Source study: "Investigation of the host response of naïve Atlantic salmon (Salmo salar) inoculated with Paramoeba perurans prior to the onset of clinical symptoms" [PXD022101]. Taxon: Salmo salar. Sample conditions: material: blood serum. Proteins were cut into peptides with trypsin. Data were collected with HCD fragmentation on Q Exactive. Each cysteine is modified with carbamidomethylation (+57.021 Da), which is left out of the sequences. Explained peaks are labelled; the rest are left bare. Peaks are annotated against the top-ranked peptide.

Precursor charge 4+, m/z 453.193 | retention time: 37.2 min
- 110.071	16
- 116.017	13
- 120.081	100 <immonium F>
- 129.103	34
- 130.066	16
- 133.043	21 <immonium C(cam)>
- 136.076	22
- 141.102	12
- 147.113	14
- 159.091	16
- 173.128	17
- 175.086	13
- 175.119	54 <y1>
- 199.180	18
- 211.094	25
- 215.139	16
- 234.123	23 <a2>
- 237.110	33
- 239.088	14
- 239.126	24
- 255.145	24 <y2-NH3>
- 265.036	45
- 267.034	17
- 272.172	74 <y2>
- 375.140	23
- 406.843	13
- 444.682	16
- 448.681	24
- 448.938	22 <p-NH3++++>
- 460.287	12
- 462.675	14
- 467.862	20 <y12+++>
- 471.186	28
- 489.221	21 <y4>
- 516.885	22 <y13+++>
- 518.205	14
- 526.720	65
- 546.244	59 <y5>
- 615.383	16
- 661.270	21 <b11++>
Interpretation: NFFVCAFKPDGGCPR + a calcium ion in place of two protons (+37.947 Da) (site open), 0.40; alternatively none of these, 0.60